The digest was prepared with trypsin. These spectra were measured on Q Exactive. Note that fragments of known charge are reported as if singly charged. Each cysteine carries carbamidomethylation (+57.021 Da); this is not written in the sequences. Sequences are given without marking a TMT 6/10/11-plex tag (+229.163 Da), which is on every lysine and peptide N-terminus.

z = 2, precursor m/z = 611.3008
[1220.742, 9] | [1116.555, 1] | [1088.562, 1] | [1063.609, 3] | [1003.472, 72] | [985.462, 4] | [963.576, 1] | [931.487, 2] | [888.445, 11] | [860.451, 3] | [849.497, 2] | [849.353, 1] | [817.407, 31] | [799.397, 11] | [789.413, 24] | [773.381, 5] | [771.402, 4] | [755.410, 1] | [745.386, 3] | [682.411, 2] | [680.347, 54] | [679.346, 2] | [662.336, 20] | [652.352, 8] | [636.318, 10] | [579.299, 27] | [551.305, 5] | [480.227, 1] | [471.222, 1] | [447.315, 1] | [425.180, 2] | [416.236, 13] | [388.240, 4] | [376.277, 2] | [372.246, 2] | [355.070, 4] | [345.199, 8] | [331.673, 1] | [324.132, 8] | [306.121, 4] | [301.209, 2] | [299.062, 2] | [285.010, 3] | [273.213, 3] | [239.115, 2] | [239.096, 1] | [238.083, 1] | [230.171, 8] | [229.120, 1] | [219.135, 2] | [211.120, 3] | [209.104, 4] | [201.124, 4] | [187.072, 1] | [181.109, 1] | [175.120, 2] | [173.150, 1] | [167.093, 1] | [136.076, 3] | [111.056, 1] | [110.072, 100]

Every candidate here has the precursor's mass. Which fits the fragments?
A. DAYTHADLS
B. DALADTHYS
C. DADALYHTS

A, sequence DAYTHADLS.

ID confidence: 99%
Peaks accounted for: 219.135 [y2+], 345.199 [b1+], 416.236 [b2+], 579.299 [b3+], 680.347 [b4+], 817.407 [b5+], 888.445 [b6+], 1003.472 [b7+], 1116.555 [b8+], 201.124 [y2-H2O+], 662.336 [b4-H2O+], 799.397 [b5-H2O+], 985.462 [b7-H2O+], 388.240 [a2+], 551.305 [a3+], 652.352 [a4+], 789.413 [a5+], 860.451 [a6+], 1088.562 [a8+], 181.109 [HA-CO internal], 187.072 [AD internal], 209.104 [HA internal], 211.120 [TH-CO internal], 229.120 [DL internal], 239.115 [TH internal], 324.132 [HAD internal], 425.180 [THAD internal], 110.072 [immonium H], 136.076 [immonium Y], 230.171 [tag ion]